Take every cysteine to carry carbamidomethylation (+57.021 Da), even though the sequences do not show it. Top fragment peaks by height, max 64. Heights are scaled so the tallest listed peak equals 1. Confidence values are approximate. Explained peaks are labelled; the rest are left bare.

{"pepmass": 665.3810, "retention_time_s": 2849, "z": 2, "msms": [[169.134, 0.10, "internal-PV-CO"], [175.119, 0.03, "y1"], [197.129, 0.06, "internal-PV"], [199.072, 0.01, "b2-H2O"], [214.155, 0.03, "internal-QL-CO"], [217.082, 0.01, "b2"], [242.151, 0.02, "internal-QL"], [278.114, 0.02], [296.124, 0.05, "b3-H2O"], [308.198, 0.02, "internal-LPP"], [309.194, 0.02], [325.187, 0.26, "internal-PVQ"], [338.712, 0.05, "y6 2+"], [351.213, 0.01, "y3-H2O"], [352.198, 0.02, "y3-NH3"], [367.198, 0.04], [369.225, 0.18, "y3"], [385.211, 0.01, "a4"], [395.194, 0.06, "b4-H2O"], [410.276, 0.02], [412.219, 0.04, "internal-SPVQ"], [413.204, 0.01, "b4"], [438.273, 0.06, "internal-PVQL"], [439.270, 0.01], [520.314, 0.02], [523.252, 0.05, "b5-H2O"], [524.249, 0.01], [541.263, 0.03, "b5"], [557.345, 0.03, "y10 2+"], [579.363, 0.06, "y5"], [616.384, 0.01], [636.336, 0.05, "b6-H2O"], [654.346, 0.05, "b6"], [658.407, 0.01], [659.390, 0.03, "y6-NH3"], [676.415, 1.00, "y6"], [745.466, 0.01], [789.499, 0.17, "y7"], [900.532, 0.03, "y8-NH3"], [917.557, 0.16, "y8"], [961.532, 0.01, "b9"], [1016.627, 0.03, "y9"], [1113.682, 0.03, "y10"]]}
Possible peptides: {"ESPVQLPPLPPR": "confident, 99%"}
Modifications: none; Theoretical neutral mass: 1328.7452 Da; Explained intensity: 94%; Bonds covered: 8 of 11; Taxon: Homo sapiens; Measured neutral mass: 1328.747 Da

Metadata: Sample organism: Homo sapiens. Spectra were acquired by HCD fragmentation.